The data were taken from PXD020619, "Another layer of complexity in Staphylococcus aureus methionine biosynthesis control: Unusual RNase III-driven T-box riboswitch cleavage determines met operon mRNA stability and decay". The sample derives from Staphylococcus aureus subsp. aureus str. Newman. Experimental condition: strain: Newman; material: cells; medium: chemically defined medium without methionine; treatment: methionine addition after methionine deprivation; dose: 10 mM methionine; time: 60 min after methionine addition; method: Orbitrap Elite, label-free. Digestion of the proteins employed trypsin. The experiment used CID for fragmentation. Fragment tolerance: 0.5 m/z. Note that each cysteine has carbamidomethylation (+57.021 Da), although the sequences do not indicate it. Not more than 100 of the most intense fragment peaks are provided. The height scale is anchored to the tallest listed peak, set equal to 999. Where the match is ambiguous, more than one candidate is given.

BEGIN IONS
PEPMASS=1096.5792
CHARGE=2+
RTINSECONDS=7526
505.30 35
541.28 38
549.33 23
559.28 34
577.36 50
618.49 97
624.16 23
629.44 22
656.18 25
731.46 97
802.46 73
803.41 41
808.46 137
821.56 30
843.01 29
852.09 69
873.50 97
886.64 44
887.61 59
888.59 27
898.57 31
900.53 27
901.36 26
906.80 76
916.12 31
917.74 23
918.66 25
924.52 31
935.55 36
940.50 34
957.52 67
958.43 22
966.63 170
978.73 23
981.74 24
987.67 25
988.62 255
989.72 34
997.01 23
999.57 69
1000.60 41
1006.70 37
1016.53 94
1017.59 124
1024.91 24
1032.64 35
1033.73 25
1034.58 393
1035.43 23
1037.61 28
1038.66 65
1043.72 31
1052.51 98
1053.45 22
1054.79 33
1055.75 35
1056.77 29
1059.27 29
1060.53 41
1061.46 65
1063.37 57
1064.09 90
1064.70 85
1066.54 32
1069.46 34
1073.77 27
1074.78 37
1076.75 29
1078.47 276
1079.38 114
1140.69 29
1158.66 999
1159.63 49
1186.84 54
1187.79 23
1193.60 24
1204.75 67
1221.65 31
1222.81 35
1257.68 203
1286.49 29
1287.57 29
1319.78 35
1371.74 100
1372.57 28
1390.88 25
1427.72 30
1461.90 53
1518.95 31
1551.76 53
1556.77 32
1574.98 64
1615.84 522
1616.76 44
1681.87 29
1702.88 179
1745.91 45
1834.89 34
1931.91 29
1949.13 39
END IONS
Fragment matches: 505.30 y4, 618.49 y5 +L, 731.46 y6 +I, 802.46 y7 +A, 873.50 y8 +A, 988.62 y9 +D, 1158.66 y11 +GI, 1257.68 y12 +V, 1371.74 y13 +N, 1518.95 y14 +F, 1615.84 y15 +P, 808.46 y15++, 1702.88 y16 +S, 966.63 y18++ +TQ, 577.36 b5, 821.56 b7 +PF, 935.55 b8 +N, 1034.58 b9 +V, 1204.75 b11 +GI, 1319.78 b12 +D, 1461.90 b14 +AA, 1574.98 b15 +I, 1834.89 b17 +LM(ox), 1949.13 b18 +N, 1140.69 y11-H2O, 559.28 b5-H2O, 1016.53 b9-H2O, 1017.59 b9-NH3, 1556.77 b15-H2O, 549.33 a5, 989.72 y9 isotope, 1035.43 b9 isotope, 1159.63 y11 isotope, 1372.57 y13 isotope, 1616.76 y15 isotope
Assignment: FITQSPFNVGIDAAILM(ox)NPK
ID confidence: very strong
PTMs: oxidation on M17; Calculated mass: 2191.1347 Da; Precursor mass error: +4.2 ppm; Explained intensity: 61%; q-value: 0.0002; Protein: Glycine--tRNA ligase (glyQS, A6QHA8); Position in protein: 53-72; Species: Staphylococcus aureus; Precursor neutral mass: 2191.144 Da; Order taken from the database: F1-I2, T3-Q4, G10-I11, P19-K20